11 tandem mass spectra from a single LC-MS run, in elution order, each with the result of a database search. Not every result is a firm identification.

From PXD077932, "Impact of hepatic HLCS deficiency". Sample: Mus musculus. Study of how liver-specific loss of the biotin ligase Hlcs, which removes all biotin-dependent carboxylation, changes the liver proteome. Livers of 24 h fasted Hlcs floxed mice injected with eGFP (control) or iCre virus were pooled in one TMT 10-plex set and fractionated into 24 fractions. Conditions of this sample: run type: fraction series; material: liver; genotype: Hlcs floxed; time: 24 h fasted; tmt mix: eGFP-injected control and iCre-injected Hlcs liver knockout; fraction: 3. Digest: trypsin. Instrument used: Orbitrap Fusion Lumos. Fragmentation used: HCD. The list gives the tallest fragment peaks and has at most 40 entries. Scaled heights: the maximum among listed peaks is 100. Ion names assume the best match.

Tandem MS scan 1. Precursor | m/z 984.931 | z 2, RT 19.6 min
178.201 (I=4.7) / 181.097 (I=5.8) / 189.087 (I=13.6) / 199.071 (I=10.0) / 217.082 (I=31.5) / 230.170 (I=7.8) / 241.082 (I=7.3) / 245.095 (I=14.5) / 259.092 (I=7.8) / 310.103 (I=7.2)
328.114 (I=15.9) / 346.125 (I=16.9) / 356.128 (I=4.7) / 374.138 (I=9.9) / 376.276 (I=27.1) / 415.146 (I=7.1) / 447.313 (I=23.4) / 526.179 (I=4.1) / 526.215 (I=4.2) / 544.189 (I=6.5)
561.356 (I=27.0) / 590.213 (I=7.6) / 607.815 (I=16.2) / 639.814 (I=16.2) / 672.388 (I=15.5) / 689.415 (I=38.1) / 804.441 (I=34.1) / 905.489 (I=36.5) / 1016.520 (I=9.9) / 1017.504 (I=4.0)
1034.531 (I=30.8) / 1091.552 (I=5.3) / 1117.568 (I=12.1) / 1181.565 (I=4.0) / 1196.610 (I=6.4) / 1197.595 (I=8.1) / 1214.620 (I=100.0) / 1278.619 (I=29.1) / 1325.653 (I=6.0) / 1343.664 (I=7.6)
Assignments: 189.087 a_2, 199.071 b_2-H2O, 217.082 b_2, 230.170 tag ion, 241.082 internal EE-H2O, 245.095 internal PM(+15.99), 259.092 internal EE, 328.114 b_3-H2O, 346.125 b_3, 356.128 internal EPM(+15.99)-H2O, 374.138 internal EPM(+15.99), 376.276 y_1, 415.146 b_4-H2O, 447.313 y_2, 544.189 b_5-H2O, 561.356 y_3, 590.213 internal PM(+15.99)ETD, 607.815 y_9-CH4SO++, 639.814 y_9++, 672.388 y_4-NH3, 689.415 y_4, 804.441 y_5, 905.489 y_6, 1016.520 y_7-H2O, 1017.504 y_7-NH3, 1034.531 y_7, 1117.568 y_8-CH4SO, 1181.565 y_8, 1214.620 y_9-CH4SO, 1278.619 y_9, 1343.664 y_10-CH4SO
Peptide: SEESEEPM(+15.99)ETDQNAK(+229.16)
Match probability: 98%
Lower-ranked matches: none

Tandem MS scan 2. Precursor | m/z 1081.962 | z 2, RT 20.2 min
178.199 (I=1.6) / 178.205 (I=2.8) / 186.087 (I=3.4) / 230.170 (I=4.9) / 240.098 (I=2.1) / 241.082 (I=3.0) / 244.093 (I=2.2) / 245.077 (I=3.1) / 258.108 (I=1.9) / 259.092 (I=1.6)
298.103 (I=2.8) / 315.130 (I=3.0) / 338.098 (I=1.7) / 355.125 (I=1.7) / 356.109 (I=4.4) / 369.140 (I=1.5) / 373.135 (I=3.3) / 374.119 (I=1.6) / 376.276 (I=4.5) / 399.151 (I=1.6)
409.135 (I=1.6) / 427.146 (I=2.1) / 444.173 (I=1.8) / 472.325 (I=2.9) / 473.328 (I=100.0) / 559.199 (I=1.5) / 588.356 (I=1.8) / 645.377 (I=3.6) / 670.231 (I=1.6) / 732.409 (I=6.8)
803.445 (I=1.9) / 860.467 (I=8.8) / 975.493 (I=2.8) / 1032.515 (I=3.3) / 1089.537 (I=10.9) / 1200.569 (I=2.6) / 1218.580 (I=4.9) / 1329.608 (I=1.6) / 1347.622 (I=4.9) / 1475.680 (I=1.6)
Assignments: 186.087 b_2, 230.170 tag ion, 240.098 internal EQ-H2O, 241.082 internal EE-H2O, 244.093 internal NE, 245.077 internal ED, 258.108 internal EQ, 259.092 internal EE, 298.103 b_3-NH3, 315.130 b_3, 355.125 internal NEE-H2O, 356.109 internal EED-H2O, 373.135 internal NEE, 374.119 internal EED, 376.276 y_1, 427.146 b_4-NH3, 444.173 b_4, 473.328 y_2, 559.199 b_5, 588.356 y_3, 645.377 y_4, 670.231 b_6-H2O, 732.409 y_5, 803.445 y_6, 860.467 y_7, 975.493 y_8, 1032.515 y_9, 1089.537 y_10, 1200.569 y_11-H2O, 1218.580 y_11, 1329.608 y_12-H2O, 1347.622 y_12, 1475.680 y_13
Peptide: ANEEDEQEEGGDGASGDPK(+229.16)
Match probability: 99%
Lower-ranked matches: none

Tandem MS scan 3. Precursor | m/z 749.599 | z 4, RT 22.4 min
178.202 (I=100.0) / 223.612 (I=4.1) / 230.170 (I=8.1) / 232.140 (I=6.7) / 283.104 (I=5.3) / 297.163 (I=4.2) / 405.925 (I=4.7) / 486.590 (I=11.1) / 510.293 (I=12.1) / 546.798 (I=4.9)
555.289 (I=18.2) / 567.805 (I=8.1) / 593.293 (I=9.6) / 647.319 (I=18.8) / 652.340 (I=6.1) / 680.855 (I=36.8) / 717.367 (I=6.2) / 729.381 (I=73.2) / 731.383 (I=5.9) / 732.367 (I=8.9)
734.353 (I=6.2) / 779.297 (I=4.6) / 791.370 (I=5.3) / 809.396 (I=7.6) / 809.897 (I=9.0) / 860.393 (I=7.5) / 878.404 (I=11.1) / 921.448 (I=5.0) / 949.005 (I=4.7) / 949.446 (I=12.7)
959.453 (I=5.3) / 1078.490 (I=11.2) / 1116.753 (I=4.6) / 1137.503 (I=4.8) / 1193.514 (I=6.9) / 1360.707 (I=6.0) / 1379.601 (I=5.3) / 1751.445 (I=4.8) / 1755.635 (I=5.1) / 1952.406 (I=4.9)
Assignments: 230.170 tag ion, 486.590 y_12+++, 510.293 y_8++, 567.805 y_9++, 647.319 b_4, 680.855 y_11++, 729.381 y_12++, 734.353 b_5, 791.370 b_6, 809.396 y_13++, 809.897 y_13++ isotope, 860.393 b_7-H2O, 878.404 b_7, 921.448 a_8, 949.446 b_8, 959.453 y_16++, 1078.490 b_9, 1193.514 b_10, 1360.707 y_11
Peptide: (+229.16)-QSSDSGSAEN(+0.98)GQC(+57.02)PPEDSSAGANRK(+229.16)
Match probability: 90%
Lower-ranked matches: none

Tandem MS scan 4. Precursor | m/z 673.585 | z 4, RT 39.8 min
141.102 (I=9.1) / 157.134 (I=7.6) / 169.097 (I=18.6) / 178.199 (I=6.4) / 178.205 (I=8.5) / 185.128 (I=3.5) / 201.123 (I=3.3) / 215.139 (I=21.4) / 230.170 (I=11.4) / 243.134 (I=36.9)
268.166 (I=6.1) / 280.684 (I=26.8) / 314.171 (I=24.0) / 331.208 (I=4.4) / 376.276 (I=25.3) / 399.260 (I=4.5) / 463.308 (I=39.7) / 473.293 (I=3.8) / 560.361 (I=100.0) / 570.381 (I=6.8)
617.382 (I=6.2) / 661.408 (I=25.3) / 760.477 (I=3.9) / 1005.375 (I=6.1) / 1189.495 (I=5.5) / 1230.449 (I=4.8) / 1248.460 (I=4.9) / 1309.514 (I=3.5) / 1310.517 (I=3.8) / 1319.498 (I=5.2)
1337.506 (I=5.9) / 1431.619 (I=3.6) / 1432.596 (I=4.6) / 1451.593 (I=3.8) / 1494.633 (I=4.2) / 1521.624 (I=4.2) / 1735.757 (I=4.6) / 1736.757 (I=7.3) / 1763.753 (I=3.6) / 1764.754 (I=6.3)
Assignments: 141.102 internal AP-CO, 157.134 internal AI-CO, 169.097 internal AP, 185.128 internal AI, 201.123 internal VT, 215.139 a_2, 230.170 tag ion, 243.134 b_2, 268.166 internal PAV, 280.684 y_3++, 314.171 b_3, 331.208 y_4++, 376.276 y_1, 463.308 y_2, 560.361 y_3, 661.408 y_4, 760.477 y_5, 1431.619 b_13, 1735.757 a_17, 1736.757 a_17 isotope, 1763.753 b_17, 1764.754 b_17 isotope
Peptide: LEAIEDDSGRETDSSSAPAVTPSK(+229.16)
Match probability: 90%
Lower-ranked matches: none

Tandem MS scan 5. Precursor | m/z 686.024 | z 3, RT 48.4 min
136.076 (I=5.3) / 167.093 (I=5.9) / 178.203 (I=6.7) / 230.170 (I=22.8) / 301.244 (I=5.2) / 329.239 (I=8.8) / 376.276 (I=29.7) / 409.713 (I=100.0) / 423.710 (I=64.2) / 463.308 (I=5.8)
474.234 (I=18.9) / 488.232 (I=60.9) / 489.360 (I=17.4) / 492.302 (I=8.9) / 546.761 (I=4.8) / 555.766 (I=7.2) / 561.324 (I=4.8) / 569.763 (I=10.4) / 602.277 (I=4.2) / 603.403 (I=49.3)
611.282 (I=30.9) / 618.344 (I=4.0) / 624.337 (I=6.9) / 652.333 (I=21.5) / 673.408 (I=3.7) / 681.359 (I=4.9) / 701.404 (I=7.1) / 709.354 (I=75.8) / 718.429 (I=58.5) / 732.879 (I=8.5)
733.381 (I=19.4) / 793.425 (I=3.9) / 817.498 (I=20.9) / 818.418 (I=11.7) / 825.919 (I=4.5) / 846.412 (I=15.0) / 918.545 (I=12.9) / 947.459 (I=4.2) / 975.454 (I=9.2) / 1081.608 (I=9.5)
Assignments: 136.076 imm(Y), 230.170 tag ion, 301.244 a_1, 329.239 b_1, 376.276 y_1, 423.710 b_5++, 488.232 b_6++, 489.360 y_2, 492.302 b_2, 569.763 b_7++, 603.403 y_3, 611.282 b_8-H2O++, 624.337 a_3, 652.333 b_3, 681.359 a_4, 701.404 y_4-NH3, 709.354 b_4, 718.429 y_4, 817.498 y_5, 818.418 a_5, 846.412 b_5, 918.545 y_6, 947.459 a_6, 975.454 b_6, 1081.608 y_7
Peptide: (+229.16)-VYC(+57.02)GHEYTVN(+0.98)NLK(+229.16)
Match probability: 95%
Lower-ranked matches: none

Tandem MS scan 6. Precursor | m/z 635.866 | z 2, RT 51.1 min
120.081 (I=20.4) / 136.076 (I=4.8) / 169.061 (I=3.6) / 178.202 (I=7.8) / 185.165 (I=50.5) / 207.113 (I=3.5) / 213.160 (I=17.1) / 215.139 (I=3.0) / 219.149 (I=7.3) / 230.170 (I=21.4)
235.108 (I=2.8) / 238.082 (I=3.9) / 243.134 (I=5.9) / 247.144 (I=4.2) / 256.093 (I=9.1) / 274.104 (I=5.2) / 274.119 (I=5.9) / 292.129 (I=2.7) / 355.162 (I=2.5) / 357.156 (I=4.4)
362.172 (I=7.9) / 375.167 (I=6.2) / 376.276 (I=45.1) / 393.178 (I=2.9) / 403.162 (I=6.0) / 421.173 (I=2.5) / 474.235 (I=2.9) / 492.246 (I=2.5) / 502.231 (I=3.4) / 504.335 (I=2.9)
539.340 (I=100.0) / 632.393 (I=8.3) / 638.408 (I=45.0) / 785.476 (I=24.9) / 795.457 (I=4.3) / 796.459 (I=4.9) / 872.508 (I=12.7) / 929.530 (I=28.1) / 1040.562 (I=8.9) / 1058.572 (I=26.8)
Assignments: 120.081 imm(F), 136.076 imm(Y), 185.165 a_2, 207.113 internal SF-CO, 213.160 b_2, 215.139 internal IE-CO, 219.149 internal FV-CO, 230.170 tag ion, 235.108 internal SF, 243.134 internal IE, 247.144 internal FV, 256.093 internal EGS-H2O, 274.104 internal EGS, 274.119 internal GSF-H2O, 292.129 internal GSF, 376.276 y_1, 421.173 internal EGSF, 539.340 y_2, 638.408 y_3, 785.476 y_4, 872.508 y_5, 929.530 y_6, 1040.562 y_7-H2O, 1058.572 y_7
Peptide: VIEGSFVYK(+229.16)
Match probability: 99%
Lower-ranked matches: none

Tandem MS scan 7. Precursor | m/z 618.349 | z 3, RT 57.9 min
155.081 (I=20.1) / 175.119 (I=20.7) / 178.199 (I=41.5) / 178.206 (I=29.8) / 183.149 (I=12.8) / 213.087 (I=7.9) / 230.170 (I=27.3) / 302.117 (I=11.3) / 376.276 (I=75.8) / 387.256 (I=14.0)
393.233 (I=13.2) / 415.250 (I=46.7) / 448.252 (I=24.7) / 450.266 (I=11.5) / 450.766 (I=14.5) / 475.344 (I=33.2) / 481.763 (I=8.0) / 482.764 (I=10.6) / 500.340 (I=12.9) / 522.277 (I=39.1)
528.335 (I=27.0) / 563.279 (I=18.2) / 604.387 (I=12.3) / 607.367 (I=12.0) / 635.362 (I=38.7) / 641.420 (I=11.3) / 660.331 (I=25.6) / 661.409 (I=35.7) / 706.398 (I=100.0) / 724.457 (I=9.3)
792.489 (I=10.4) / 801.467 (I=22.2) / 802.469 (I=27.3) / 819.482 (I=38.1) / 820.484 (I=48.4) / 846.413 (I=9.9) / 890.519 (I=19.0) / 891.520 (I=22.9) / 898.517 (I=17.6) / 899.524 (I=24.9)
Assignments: 155.081 internal PG, 230.170 tag ion, 302.117 internal PGM(+15.99), 376.276 y_1, 393.233 b_1, 475.344 y_2, 481.763 y_7++, 522.277 b_2, 604.387 y_3, 607.367 a_3, 635.362 b_3, 661.409 y_4, 706.398 b_4, 801.467 b_5-H2O, 802.469 b_5-H2O isotope, 819.482 b_5, 820.484 b_5 isotope, 890.519 b_6, 891.520 b_6 isotope, 898.517 y_7-CH4SO, 899.524 y_7-CH4SO isotope
Peptide: (+229.16)-YEIALAPGM(+15.99)GEVK(+229.16) isolated at M+1
Match probability: 70%
Lower-ranked matches: (+229.16)-YEIALAP(+15.99)GMGEVK(+229.16) isolated at M+1 (30%)
These differ only in where the modification sits.

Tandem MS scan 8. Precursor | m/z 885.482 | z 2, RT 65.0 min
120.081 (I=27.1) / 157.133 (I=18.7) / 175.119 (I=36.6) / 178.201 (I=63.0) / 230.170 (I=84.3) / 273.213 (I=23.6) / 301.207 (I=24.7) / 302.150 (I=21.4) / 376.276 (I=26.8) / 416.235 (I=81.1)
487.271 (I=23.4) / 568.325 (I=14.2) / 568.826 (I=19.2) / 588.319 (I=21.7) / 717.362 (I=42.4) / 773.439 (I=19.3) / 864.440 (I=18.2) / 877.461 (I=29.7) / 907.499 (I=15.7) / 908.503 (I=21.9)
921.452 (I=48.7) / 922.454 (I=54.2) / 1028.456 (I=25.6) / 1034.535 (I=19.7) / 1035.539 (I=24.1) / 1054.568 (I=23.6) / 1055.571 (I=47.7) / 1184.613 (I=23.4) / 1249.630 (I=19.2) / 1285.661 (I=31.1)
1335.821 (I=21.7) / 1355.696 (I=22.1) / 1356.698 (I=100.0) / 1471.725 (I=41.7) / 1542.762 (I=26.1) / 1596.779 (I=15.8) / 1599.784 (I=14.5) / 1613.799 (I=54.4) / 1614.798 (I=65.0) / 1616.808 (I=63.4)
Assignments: 120.081 imm(F), 175.119 y_1, 230.170 tag ion, 273.213 a_1, 301.207 b_1, 907.499 y_9, 1054.568 y_10, 1355.696 y_13
Peptide: (+229.16)-ANATEFGLASGVFTR
Match probability: 65%
Lower-ranked matches: none

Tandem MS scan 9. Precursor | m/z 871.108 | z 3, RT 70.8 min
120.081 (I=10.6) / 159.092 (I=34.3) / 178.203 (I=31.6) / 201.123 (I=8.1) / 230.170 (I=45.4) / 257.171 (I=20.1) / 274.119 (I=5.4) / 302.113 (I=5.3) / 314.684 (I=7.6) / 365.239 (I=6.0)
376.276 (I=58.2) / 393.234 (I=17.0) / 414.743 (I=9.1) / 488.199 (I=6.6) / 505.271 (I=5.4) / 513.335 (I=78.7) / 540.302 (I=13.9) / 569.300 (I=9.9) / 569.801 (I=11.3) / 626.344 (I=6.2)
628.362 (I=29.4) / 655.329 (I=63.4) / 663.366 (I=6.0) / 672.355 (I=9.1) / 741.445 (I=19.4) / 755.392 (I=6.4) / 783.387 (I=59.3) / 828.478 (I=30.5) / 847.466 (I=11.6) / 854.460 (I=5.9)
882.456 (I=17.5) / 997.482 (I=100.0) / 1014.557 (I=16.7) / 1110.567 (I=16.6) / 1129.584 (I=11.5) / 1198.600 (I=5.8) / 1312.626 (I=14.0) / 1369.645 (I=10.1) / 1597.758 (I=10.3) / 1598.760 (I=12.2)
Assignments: 120.081 imm(F), 159.092 imm(W), 201.123 internal IS, 230.170 tag ion, 257.171 y_2++, 274.119 internal WS, 302.113 internal DW, 314.684 y_3++, 365.239 a_1, 376.276 y_1, 393.234 b_1, 414.743 y_5++, 513.335 y_2, 540.302 b_2, 628.362 y_3, 655.329 b_3, 741.445 y_4, 755.392 a_4, 783.387 b_4, 828.478 y_5, 854.460 a_5, 882.456 b_5, 997.482 b_6, 1014.557 y_6, 1110.567 b_7, 1129.584 y_7, 1312.626 b_9, 1369.645 b_10, 1597.758 b_12, 1598.760 b_12 isotope
Peptide: (+229.16)-YFDQVDISN(+0.98)GLDWSLDHK(+229.16)
Match probability: 95%
Lower-ranked matches: none

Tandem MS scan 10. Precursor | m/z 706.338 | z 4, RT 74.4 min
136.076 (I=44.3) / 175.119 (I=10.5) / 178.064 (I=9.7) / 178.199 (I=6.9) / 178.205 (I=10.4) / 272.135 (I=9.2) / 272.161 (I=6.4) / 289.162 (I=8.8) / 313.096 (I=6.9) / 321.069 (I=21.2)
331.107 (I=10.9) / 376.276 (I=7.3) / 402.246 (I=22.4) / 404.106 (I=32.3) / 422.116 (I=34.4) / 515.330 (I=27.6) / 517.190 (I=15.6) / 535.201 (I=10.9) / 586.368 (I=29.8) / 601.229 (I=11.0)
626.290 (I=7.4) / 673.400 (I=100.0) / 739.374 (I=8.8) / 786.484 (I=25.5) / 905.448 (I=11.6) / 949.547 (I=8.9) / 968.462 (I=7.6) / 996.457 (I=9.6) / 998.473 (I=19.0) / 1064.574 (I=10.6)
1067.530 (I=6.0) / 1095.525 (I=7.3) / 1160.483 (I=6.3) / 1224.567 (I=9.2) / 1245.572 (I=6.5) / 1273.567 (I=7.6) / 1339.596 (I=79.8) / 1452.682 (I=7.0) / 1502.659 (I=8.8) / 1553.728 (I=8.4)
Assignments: 136.076 imm(Y), 175.119 y_1, 272.135 y_2-NH3, 272.161 internal LSA, 289.162 y_2, 321.069 b_2, 402.246 y_3, 404.106 b_3-H2O, 422.116 b_3, 515.330 y_4, 517.190 b_4-H2O, 535.201 b_4, 586.368 y_5, 601.229 internal PC(+57.02)VED, 626.290 internal PEDQR, 673.400 y_6, 739.374 internal PEDQRL, 786.484 y_7, 949.547 y_8, 1064.574 y_9, 1160.483 b_9, 1245.572 a_10, 1273.567 b_10
Peptide: C(+57.02)C(+57.02)TLPEDQRLPC(+57.02)VEDYLSAILNR
Match probability: 99%
Lower-ranked matches: none

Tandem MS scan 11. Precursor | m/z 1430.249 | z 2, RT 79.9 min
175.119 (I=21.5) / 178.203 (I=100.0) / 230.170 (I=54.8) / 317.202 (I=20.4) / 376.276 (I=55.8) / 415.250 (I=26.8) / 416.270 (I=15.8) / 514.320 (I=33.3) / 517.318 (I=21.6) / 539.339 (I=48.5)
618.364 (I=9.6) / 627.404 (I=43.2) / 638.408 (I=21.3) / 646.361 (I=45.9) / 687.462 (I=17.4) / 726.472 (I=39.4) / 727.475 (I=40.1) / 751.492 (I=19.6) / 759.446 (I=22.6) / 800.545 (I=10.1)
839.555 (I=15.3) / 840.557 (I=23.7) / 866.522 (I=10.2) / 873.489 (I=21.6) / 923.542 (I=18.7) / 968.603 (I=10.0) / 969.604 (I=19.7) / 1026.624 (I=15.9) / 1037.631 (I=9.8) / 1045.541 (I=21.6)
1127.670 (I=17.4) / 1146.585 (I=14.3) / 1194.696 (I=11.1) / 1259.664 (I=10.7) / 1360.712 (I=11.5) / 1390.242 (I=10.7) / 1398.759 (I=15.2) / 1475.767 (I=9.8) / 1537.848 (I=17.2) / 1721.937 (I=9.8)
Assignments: 230.170 tag ion, 317.202 b_1, 376.276 y_1, 416.270 b_2, 517.318 b_3, 539.339 y_2, 618.364 a_4, 638.408 y_3, 646.361 b_4, 751.492 y_4, 759.446 b_5, 866.522 y_5, 873.489 b_6, 923.542 y_6, 1045.541 b_8, 1146.585 b_9, 1259.664 b_10, 1360.712 b_11
Peptide: (+229.16)-SVTELNGDTITNTM(+15.99)TLGDIVYK(+229.16)
Match probability: 90%
Lower-ranked matches: none